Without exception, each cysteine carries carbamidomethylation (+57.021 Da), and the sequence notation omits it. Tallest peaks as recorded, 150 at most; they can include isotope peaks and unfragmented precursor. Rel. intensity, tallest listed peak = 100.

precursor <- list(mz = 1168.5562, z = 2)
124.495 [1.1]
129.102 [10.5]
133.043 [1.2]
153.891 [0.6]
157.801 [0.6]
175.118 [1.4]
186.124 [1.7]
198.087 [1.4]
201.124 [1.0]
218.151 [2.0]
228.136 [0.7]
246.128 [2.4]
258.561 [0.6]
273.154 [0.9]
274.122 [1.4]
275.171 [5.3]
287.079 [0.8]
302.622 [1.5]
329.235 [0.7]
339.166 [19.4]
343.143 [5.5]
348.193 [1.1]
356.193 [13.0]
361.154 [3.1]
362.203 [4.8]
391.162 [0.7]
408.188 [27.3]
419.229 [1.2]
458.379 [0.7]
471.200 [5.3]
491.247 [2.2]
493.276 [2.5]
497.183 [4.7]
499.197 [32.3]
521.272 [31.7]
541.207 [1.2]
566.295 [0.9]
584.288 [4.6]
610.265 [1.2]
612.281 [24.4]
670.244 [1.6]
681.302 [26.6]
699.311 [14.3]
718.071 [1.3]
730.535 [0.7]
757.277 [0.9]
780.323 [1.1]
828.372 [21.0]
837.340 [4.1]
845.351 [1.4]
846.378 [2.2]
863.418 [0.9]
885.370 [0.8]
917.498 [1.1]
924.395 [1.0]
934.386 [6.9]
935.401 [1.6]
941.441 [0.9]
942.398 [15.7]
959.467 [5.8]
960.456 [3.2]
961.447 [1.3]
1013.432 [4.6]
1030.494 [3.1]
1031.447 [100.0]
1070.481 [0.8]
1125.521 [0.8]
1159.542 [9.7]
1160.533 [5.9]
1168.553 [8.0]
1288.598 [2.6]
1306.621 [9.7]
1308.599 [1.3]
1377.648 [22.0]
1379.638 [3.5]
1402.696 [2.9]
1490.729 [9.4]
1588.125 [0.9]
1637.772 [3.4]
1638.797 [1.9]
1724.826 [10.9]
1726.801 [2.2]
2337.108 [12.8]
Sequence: [-17.0265]-QVQCISFIAFKPPGCEESGKA
Probability: 99%
PTMs: cyclisation to pyroglutamate on the N-terminus | Precursor error: +0.1 ppm | Cleavages seen: 16 of 20 | Neutral mass: 2335.098 Da
Marked peaks:
133.043	immonium C(cam)
186.124	int GK
201.124	y2-NH3
218.151	y2
228.136	int VQ
246.128	int CI-CO
273.154	int SGK
274.122	int CI
275.171	y3
339.166	b3
343.143	int CIS-H2O
348.193	int ISF
361.154	int CIS
362.203	y4
419.229	int SFIA
471.200	a4
491.247	y5
499.197	b4
541.207	int PPGCE
584.288	a5
612.281	b5
681.302	b6-H2O
699.311	b6
780.323	y7
828.372	b7-H2O
837.340	y8
846.378	b7
934.386	y9
941.441	b8-H2O
959.467	b8
1013.432	y10-H2O
1030.494	b9
1031.447	y10
1159.542	y11
1168.553	precursor++
1288.598	y12-H2O
1306.621	y12
1377.648	y13
1490.729	y14
1724.826	y16

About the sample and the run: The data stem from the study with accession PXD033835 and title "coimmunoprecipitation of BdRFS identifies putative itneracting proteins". The sample was taken from Brachypodium distachyon. Experimental condition: material: leaf; health: healthy; extract: co-immunoprecipitation eluate, in-gel trypsin digest. Proteins were subjected to digestion with trypsin. What were the spectra measured on? Q Exactive HF. The peak lists were processed by MaxQuant, which moves fragments of known charge to their 1+ m/z.